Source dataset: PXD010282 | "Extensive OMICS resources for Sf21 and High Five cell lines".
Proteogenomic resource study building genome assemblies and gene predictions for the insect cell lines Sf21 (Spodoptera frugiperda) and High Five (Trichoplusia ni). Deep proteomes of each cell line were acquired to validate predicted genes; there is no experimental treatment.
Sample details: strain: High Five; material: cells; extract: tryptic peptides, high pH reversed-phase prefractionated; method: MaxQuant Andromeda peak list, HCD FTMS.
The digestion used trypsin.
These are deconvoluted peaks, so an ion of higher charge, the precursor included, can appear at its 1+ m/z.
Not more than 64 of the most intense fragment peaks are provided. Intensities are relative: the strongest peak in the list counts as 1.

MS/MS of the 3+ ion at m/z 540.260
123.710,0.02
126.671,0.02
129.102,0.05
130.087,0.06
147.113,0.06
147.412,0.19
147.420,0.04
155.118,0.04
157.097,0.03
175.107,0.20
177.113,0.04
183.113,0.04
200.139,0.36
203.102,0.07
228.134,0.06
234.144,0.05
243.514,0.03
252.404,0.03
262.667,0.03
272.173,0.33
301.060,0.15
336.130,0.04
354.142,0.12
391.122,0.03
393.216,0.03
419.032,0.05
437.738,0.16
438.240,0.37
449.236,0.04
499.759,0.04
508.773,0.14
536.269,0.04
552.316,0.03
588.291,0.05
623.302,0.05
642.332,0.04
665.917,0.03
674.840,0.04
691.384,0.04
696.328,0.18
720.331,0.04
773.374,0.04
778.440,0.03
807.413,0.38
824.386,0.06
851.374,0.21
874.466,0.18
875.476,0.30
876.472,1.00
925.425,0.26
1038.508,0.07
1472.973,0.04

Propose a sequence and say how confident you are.
NLSEHLTSNSSNTSK
Posterior probability: 99%

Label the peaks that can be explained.
147.113 y1; 234.144 y2; 449.236 y4; 536.269 y5; 623.302 y6; 824.386 y8; 925.425 y9; 1038.508 y10; 588.291 y11++; 696.328 y13++; 228.134 b2; 129.102 y1-H2O; 130.087 y1-NH3; 200.139 a2; 336.130 SEH-H2O internal; 354.142 SEH internal

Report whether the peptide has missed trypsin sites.
Zero missed sites.

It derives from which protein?
A-kinase anchor protein 10, mitochondrial (LOC113506136, A0A7E5WWX4, Trichoplusia ni), residues 168 to 182.

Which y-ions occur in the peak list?
y1, y2, y4, y5, y6, y8, y9, y10, y11 and y13.

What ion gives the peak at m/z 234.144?
m/z 234.144 is due to y2, that is, the last 2 residues (SK), charge 1+.